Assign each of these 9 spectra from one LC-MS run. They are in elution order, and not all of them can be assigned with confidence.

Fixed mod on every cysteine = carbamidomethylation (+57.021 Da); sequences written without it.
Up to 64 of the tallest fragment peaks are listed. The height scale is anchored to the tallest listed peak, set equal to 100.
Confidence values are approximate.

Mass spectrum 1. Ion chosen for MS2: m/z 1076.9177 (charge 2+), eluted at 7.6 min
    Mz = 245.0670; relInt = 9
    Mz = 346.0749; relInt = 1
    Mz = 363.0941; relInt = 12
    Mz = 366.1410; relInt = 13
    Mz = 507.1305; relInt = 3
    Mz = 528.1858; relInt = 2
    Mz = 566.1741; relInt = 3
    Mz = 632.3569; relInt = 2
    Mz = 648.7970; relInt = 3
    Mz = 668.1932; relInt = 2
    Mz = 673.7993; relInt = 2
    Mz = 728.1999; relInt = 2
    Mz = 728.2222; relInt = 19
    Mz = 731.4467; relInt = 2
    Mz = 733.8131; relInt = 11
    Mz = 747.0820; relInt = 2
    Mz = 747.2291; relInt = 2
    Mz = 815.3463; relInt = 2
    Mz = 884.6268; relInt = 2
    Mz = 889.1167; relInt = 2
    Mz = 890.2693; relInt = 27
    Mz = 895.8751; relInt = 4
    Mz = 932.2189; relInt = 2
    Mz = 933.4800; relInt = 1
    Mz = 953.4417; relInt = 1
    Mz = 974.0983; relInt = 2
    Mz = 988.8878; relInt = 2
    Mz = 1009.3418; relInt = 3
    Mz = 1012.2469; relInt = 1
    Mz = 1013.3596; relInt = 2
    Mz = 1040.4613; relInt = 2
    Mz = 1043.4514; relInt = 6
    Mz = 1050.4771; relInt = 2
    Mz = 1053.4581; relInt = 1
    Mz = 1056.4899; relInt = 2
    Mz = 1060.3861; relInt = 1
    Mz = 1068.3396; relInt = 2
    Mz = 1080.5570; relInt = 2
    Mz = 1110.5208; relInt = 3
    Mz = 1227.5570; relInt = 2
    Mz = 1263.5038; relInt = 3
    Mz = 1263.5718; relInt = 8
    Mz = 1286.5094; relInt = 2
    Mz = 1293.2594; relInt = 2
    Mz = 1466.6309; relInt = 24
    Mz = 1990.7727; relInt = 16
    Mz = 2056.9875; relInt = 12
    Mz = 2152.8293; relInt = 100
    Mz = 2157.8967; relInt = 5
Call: not identified

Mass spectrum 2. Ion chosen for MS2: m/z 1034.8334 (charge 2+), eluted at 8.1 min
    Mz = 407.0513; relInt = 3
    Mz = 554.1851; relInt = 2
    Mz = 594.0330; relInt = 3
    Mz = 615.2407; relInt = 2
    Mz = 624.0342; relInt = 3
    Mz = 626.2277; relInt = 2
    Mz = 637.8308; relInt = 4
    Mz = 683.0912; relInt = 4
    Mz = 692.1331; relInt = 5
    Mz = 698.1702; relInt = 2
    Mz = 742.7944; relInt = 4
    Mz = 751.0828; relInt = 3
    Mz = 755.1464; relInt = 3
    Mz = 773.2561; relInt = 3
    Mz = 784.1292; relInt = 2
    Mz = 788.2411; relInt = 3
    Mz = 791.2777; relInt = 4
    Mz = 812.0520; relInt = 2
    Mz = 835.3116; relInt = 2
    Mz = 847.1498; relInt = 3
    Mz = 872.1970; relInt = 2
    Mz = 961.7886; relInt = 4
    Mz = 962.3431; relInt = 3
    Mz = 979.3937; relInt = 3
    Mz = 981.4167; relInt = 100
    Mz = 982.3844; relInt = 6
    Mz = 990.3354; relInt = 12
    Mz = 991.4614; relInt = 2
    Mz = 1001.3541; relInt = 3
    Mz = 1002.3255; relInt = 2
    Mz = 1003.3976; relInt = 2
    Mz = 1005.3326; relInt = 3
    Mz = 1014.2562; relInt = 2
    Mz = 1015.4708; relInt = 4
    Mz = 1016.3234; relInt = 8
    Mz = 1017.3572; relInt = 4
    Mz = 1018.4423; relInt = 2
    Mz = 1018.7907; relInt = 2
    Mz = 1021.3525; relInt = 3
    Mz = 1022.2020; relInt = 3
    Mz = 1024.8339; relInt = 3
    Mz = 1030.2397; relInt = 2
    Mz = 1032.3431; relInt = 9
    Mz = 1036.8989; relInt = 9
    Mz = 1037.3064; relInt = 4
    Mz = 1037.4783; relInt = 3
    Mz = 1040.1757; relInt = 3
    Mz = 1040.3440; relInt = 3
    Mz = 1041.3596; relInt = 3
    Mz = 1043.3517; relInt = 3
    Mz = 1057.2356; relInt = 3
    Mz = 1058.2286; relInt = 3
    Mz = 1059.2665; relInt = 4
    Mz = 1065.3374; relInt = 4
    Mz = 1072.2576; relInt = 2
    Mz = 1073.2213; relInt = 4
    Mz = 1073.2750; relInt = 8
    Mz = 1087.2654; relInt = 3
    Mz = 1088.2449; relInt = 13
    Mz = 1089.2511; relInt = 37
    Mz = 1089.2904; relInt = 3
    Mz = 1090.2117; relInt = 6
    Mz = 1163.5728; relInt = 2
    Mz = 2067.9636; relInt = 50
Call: none found

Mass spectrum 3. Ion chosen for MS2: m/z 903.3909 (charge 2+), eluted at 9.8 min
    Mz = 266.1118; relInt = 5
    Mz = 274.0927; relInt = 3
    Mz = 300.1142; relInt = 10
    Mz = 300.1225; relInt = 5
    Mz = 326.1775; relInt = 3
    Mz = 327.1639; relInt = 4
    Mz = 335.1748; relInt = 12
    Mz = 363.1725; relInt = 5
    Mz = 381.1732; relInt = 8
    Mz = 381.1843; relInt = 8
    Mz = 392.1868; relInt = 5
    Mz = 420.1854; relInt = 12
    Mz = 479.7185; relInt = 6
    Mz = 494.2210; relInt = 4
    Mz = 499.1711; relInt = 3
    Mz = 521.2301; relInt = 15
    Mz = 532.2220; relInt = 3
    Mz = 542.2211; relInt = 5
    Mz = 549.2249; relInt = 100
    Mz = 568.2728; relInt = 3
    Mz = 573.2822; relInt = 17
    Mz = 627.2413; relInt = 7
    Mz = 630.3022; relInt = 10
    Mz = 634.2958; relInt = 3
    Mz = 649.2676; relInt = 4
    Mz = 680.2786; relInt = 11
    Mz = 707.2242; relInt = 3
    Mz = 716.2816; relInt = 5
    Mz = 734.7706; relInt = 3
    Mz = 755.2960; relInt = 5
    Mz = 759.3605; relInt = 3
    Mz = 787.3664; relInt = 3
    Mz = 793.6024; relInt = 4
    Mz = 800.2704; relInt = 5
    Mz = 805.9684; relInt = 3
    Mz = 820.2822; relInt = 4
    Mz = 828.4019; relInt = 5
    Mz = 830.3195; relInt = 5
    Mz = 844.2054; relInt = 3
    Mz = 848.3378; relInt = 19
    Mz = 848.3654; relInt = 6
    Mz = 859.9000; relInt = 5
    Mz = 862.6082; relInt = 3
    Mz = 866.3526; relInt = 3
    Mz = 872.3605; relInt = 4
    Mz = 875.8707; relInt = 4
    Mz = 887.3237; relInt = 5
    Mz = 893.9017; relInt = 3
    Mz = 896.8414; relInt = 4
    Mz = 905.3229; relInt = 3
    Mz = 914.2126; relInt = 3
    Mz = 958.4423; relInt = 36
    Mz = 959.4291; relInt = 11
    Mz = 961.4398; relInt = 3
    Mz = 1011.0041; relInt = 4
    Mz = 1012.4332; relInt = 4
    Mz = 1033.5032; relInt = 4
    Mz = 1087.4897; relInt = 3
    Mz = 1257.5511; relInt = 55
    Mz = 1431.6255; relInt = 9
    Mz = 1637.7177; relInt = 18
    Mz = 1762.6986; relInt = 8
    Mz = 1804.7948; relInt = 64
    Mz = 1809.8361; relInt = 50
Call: unknown

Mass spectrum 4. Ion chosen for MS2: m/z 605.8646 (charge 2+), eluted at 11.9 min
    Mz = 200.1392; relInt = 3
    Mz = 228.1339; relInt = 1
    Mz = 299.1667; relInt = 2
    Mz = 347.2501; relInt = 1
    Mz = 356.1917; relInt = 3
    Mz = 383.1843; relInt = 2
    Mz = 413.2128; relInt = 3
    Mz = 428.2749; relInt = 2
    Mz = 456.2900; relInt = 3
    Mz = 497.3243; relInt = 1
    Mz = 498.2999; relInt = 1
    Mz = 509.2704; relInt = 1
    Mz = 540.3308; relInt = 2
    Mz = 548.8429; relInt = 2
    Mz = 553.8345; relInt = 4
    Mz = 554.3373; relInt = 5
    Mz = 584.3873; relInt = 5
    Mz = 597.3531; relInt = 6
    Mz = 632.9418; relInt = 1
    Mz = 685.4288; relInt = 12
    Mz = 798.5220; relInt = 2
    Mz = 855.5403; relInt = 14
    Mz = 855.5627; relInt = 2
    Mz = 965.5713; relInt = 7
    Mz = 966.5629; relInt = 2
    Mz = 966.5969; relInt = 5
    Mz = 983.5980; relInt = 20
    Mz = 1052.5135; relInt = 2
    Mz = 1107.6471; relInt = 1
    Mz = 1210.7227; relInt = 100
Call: NLNERPIKVK 0.65 or anything else 0.35
Annotated peaks: a2 = 200.1392; b2 = 228.1339; y9-NH3++ = 540.3308; y9++ = 548.8429; p-NH3++ = 597.3531; b8 = 965.5713; y8-NH3 = 966.5629; y8 = 983.5980; p = 1210.7227

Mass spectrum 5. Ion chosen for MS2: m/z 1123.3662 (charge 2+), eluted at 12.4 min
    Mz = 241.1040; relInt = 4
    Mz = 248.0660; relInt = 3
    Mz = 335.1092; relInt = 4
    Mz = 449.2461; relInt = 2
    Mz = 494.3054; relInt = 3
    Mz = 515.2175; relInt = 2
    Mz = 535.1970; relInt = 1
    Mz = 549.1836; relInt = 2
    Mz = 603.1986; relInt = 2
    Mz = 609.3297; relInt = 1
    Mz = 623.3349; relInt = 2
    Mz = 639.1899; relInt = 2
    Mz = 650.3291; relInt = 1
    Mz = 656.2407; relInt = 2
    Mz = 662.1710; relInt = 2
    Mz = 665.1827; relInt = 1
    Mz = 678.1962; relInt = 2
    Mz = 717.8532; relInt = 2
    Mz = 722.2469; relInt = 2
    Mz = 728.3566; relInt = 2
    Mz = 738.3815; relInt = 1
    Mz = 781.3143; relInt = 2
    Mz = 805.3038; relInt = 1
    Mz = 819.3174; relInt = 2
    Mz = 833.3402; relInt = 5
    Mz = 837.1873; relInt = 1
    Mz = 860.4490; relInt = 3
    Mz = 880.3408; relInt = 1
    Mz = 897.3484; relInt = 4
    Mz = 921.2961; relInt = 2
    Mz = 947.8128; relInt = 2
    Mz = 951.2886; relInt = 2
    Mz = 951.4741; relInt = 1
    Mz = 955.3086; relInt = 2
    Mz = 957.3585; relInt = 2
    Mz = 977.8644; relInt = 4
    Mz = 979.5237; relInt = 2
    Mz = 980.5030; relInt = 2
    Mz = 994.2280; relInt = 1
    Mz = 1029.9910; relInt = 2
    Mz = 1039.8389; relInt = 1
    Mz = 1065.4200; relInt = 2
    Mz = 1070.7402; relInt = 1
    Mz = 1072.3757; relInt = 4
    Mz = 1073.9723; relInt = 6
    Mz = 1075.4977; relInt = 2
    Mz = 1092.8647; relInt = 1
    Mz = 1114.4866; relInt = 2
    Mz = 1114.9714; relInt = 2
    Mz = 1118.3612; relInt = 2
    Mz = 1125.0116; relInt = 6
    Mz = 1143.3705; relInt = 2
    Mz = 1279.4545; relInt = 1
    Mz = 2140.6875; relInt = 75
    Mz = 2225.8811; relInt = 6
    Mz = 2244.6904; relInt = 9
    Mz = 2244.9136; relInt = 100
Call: no peptide assigned

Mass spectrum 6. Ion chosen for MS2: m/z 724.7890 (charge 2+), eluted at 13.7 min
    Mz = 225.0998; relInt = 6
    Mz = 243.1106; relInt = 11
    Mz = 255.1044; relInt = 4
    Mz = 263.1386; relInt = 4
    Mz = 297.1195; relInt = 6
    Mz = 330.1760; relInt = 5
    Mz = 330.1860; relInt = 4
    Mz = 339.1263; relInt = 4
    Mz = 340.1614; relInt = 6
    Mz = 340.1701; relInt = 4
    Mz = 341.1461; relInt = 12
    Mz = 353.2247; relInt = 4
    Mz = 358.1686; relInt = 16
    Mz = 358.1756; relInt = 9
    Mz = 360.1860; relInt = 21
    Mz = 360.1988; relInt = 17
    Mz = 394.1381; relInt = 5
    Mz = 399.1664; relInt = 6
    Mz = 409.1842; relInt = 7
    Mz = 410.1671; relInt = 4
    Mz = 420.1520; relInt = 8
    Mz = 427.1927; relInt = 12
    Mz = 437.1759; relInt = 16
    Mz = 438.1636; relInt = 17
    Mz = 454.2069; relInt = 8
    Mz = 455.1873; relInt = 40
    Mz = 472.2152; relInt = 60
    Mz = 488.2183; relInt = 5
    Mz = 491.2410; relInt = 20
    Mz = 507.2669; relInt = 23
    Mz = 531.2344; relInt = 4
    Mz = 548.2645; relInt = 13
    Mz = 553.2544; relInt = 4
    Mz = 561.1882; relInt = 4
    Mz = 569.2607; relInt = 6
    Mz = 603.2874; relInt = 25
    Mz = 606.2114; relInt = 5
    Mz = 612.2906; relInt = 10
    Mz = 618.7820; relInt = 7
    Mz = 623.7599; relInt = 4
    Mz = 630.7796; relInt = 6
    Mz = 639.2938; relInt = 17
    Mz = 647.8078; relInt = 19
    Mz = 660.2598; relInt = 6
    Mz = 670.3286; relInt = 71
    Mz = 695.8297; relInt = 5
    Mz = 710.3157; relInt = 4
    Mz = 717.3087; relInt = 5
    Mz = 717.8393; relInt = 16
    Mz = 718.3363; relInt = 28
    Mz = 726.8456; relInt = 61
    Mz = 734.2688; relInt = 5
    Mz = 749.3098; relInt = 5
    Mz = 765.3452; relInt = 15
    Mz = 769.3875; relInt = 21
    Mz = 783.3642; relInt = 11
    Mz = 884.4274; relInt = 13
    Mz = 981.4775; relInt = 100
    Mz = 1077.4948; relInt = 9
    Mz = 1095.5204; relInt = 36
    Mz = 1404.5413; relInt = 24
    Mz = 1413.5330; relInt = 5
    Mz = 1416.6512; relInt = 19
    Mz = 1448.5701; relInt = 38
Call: unassigned

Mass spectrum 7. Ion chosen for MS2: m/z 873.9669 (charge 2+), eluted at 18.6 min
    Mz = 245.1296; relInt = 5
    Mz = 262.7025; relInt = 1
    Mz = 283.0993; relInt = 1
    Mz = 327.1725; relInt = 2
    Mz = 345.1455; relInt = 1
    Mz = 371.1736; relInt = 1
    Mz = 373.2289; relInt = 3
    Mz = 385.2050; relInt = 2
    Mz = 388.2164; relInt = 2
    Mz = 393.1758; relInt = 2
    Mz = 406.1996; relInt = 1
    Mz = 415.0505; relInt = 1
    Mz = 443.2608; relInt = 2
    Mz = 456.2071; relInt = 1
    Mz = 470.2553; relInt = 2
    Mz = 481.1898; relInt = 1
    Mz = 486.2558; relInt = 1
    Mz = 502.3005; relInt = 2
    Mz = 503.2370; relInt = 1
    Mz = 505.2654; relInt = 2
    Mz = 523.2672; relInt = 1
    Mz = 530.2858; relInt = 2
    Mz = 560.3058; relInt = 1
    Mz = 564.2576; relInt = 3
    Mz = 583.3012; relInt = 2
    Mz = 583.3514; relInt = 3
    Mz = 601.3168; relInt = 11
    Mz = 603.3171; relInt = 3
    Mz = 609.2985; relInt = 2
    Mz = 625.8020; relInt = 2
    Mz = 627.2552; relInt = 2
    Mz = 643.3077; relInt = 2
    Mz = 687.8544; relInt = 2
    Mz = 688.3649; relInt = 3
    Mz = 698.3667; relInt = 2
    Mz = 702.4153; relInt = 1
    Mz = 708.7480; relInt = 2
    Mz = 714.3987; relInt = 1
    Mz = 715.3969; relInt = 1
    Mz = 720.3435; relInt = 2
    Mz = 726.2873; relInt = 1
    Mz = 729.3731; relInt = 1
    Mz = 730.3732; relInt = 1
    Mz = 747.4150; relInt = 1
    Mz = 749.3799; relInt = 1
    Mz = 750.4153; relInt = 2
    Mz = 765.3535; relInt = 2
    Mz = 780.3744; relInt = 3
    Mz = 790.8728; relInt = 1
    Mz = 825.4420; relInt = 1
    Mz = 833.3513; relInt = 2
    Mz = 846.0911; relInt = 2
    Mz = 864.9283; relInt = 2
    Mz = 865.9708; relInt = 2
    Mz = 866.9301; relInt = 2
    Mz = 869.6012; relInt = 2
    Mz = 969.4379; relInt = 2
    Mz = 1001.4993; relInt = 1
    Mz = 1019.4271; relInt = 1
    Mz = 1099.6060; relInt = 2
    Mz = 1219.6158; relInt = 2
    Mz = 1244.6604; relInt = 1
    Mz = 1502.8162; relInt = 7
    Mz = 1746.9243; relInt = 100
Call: not identified

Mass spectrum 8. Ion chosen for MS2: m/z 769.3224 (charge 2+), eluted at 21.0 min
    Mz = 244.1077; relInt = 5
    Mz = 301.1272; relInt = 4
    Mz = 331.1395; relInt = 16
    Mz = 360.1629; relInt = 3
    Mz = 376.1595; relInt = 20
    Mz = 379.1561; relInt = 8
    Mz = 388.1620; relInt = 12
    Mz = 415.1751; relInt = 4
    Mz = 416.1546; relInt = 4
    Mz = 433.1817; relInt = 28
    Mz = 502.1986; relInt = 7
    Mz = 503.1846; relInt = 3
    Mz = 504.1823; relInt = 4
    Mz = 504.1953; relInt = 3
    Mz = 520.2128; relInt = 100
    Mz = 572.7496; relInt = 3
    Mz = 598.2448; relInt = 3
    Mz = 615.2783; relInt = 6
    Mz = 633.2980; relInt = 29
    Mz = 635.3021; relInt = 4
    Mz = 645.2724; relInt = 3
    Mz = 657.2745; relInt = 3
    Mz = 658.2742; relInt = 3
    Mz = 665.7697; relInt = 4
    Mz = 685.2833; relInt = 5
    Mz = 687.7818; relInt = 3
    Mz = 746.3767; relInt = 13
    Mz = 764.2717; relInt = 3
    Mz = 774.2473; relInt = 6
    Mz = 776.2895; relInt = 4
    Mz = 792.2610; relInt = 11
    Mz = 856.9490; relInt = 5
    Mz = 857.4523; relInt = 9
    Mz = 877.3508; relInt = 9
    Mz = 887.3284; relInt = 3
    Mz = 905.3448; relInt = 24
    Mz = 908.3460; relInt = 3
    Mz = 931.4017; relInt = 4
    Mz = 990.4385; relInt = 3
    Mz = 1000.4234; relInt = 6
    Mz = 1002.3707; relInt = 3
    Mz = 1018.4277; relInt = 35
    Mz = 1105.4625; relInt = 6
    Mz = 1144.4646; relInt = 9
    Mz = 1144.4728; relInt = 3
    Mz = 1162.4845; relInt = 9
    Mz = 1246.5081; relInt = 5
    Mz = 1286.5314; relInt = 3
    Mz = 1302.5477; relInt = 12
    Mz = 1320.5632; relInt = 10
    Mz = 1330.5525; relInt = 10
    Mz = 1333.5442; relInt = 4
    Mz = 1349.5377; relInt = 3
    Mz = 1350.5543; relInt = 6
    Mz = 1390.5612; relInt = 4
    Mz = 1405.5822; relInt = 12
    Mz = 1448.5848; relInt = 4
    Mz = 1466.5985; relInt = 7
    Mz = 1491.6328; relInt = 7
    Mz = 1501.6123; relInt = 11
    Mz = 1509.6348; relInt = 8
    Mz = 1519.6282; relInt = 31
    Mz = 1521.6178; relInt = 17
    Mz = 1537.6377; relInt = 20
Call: unknown

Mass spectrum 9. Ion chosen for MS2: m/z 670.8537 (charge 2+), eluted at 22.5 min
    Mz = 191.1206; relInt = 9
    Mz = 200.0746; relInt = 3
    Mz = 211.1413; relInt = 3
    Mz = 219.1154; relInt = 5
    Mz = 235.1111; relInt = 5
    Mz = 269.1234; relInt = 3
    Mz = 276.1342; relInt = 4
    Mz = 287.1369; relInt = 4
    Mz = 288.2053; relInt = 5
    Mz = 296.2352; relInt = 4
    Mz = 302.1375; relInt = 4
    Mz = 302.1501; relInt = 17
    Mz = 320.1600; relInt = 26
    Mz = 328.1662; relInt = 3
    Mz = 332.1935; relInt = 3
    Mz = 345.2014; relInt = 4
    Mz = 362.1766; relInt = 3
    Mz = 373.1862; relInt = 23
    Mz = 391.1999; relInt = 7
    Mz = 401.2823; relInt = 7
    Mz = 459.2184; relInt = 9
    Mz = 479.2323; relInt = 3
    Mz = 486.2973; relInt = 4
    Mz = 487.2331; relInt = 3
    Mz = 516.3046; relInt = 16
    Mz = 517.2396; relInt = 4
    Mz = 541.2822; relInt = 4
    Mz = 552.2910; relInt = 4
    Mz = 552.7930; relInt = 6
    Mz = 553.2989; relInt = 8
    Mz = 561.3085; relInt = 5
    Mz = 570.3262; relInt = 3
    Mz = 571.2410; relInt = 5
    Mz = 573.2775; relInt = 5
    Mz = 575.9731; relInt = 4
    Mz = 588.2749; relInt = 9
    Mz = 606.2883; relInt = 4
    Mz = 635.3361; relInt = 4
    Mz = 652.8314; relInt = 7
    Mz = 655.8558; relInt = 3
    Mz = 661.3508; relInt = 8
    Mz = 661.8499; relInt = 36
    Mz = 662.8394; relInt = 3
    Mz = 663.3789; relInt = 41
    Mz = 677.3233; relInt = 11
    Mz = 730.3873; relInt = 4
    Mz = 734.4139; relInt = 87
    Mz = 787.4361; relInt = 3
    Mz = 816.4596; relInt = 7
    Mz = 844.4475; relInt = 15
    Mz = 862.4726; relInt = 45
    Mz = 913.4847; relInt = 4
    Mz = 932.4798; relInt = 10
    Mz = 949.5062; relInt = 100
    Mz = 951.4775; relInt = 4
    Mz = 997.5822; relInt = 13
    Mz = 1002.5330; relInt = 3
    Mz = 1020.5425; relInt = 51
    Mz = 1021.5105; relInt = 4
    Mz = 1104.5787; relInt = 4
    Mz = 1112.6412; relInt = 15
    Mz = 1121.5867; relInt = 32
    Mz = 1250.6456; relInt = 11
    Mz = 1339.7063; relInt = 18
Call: no reliable match
Seems to contain ions of: AFTASQAFDLLR, charge 2, m/z 670.35; its peaks: y2 = 288.2053; b3 = 320.1600; b4 = 391.1999; b6 = 606.2883; y5 = 663.3789; b7 = 677.3233; y7 = 862.4726; y8 = 949.5062; y9 = 1020.5425

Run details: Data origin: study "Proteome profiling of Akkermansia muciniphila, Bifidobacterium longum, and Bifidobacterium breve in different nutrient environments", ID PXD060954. Organism(s): Akkermansia muciniphila ATCC BAA-835. Sample details: strain: ATCC BAA-835; treatment: monoculture; medium: BHI base medium; material: cell pellet; time: 24 h. The protease used was trypsin. The measurements were made on timsTOF Pro.